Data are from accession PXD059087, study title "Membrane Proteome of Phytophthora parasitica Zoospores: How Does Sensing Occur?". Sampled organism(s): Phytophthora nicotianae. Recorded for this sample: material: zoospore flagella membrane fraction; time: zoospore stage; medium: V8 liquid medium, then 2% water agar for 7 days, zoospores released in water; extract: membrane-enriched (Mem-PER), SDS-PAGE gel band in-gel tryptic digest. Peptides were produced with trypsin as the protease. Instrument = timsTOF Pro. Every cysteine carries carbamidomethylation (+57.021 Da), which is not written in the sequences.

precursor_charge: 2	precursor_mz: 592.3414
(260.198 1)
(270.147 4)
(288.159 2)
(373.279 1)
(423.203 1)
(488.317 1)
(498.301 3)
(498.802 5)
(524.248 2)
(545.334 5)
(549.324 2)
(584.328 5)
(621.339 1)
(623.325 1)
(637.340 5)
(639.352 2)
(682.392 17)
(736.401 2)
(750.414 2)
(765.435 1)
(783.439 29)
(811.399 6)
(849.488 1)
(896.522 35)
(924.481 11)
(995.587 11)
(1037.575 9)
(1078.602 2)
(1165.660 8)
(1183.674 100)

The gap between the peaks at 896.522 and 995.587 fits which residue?
The two peaks differ by 99.065; this matches valine (V), residue mass 99.068.

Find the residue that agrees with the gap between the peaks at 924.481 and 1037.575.
The interval measures 113.094 and matches leucine or isoleucine (L/I), residue mass 113.084.

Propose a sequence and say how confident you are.
STVLTHGDLLK
Confidence: confident, 99%
Lower-ranked matches: n/a

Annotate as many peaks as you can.
260.198 → y2
373.279 → y3
488.317 → y4
545.334 → y5
682.392 → y6
783.439 → y7
896.522 → y8
995.587 → y9
498.301 → y9²⁺
288.159 → b3
639.352 → b6
811.399 → b8
924.481 → b9
1037.575 → b10
765.435 → y7-H2O
270.147 → b3-H2O
621.339 → b6-H2O
1183.674 → precursor
423.203 → internal HGDL

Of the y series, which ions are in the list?
y2, y3, y4, y5, y6, y7, y8 and y9.

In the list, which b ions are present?
b3, b6, b8, b9 and b10.